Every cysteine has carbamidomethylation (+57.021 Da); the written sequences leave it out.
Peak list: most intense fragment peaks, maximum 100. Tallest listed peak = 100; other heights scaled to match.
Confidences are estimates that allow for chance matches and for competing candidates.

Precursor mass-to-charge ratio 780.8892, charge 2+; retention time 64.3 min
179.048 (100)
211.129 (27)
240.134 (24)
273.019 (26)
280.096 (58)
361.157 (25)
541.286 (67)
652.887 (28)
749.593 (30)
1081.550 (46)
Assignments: 179.048 y_1 | 240.134 b_2-H2O | 280.096 y_2 | 541.286 b_9^2+ | 1081.550 b_9
ID: EKRPVNEEVISTC (prob. 0.90)
Elemental formula: C64H109N19O24S | Calculated monoisotopic mass: 1559.7614 Da | Precursor mass error: +1.6 ppm | Share of listed intensity explained: 68% | Bonds covered: 3 of 12 | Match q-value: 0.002 | Protein: glutathione transferase (GSTF3, A9RSP0) | Residues: 127-139 | Observed mass: 1559.764 Da | Cleavage: one end was not made by the enzyme

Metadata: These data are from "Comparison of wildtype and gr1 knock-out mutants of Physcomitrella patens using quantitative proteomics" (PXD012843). In terms of species, the sample is from Physcomitrium patens. Conditions of this sample: material: protonema; treatment: high light; time: 1 h; mixed genotypes: wild type background (plastid roGFP2 sensor line) and gr1 knockout. Proteolysis: trypsin. Peptides were fragmented with HCD and the spectra were recorded on Q Exactive.